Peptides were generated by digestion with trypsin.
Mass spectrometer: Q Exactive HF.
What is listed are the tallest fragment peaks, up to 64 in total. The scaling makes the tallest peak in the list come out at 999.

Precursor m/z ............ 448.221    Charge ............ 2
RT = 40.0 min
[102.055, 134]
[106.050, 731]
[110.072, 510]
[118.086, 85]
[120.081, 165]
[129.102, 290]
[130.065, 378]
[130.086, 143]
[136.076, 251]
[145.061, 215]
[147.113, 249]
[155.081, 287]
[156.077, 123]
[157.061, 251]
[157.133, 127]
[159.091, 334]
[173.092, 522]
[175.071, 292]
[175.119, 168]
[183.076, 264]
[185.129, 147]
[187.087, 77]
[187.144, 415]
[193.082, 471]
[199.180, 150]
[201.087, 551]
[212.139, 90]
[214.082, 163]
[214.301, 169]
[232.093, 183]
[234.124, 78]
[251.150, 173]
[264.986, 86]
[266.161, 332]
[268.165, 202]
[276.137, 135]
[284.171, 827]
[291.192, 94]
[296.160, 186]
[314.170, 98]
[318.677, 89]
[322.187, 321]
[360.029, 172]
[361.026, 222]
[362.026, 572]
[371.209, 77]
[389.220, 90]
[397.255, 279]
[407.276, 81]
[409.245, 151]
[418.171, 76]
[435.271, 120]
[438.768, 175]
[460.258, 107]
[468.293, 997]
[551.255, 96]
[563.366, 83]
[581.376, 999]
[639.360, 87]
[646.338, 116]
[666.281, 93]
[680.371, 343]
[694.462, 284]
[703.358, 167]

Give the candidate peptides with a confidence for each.
M(ox)KLAWGSS - very high, 99%

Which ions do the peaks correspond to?
y1 = 106.05, imm(W) = 159.09, y2-H2O = 175.07, y2 = 193.08, b2-CH4SO = 212.14, y3-H2O = 232.09, b2 = 276.14, b3-H2O = 371.21, b3 = 389.22, y4-H2O = 418.17, b4 = 460.26, b6-CH4SO = 639.36, b5 = 646.34, b6 = 703.36